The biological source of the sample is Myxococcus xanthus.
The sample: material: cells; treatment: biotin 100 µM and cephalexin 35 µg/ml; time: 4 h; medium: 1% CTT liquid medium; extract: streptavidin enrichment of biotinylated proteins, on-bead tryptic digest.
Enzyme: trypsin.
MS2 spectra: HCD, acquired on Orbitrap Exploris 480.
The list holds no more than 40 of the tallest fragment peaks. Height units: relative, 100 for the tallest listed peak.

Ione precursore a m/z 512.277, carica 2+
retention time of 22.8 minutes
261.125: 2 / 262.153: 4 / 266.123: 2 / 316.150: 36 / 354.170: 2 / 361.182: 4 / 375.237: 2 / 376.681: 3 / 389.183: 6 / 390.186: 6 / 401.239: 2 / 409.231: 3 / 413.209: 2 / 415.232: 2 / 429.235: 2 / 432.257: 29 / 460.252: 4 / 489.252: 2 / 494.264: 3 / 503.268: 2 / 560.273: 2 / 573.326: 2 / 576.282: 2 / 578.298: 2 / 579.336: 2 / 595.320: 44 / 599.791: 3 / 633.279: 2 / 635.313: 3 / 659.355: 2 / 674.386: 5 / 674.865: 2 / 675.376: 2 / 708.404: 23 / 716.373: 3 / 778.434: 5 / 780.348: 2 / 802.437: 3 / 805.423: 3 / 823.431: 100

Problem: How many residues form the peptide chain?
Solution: It contains 9 residues.

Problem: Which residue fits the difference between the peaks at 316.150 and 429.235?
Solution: They sit 113.085 apart, and that matches leucine or isoleucine (L/I) (residue mass 113.084).

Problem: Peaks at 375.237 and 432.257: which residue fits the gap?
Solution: The gap comes to 57.020. The residue that fits is glycine (G), residue mass 57.021.

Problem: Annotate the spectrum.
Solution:
- y2 +SR, 262.153
- y3 +L, 375.237
- y4 +G, 432.257
- y5 +Y, 595.320
- y6 +L, 708.404
- y7 +D, 823.431
- b3 +SID, 316.150
- b4 +L, 429.235
- y4-NH3, 415.232
- y5-NH3, 578.298
- y7-H2O, 805.423
- y8-NH3^2, 460.252
- a4, 401.239
- prec-H2O^2, 503.268

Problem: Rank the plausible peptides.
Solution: SIDLYGLSR (near certain)
Probably mixed in: GFSHGFFAGSDHQTLVEGR, charge 4, m/z 512.99; its peaks: y3 361.182, b6 633.279, y6 674.386, b7 780.348, y7 802.437